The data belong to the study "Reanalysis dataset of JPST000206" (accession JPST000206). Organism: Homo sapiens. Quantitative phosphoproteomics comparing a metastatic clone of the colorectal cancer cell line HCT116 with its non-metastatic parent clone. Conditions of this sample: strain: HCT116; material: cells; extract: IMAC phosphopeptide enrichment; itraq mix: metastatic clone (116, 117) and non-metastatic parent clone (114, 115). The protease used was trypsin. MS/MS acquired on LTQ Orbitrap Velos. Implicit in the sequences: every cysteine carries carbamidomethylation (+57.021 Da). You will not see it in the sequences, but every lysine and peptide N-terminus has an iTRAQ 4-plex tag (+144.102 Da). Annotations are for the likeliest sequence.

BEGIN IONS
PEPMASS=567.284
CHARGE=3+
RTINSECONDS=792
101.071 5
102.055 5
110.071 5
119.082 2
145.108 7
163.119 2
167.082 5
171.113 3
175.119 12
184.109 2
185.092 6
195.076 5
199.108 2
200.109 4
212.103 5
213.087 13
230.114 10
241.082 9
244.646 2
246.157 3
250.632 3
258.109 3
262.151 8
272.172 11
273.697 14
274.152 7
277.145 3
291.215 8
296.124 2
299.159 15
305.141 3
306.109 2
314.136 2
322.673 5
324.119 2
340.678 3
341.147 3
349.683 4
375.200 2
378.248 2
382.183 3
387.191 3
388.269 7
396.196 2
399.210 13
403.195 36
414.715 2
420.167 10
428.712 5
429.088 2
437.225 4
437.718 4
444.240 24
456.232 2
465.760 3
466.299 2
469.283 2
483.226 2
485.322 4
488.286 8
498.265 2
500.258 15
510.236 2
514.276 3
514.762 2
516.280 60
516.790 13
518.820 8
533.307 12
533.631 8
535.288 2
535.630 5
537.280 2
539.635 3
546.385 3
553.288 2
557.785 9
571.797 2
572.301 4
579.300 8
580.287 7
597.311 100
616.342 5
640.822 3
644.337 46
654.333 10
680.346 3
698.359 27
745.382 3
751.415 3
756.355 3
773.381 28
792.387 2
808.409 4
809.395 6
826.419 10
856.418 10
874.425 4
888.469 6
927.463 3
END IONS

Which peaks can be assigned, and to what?
m/z 101.071: immonium Q
m/z 102.055: immonium E
m/z 110.071: immonium H
m/z 145.108: intact tag
m/z 171.113: int. TP-CO
m/z 175.119: y1
m/z 199.108: int. TP
m/z 200.109: y3²⁺
m/z 212.103: int. TQ-H2O
m/z 230.114: int. TQ
m/z 246.157: a1
m/z 250.632: y4²⁺
m/z 258.109: int. QE
m/z 262.151: y2
m/z 274.152: b1
m/z 299.159: y5²⁺
m/z 340.678: y6-H2O²⁺
m/z 349.683: y6²⁺
m/z 375.200: a2
m/z 382.183: y3-NH3
m/z 399.210: y3
m/z 403.195: b2
m/z 483.226: y4-NH3
m/z 488.286: a3
m/z 498.265: b3-H2O
m/z 500.258: y4
m/z 516.280: b3
m/z 579.300: y5-H2O
m/z 580.287: y5-NH3
m/z 597.311: y5
m/z 616.342: a4
m/z 640.822: y11-NH3²⁺
m/z 644.337: b4
m/z 680.346: y6-H2O
m/z 698.359: y6
m/z 745.382: a5
m/z 756.355: b5-NH3
m/z 773.381: b5
m/z 808.409: y7-H2O
m/z 809.395: y7-NH3
m/z 826.419: y7
m/z 856.418: b6-H2O
m/z 874.425: b6
m/z 927.463: y8

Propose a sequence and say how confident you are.
EEIQETQTPTHSR
Reliability: 0.99
Other contenders: -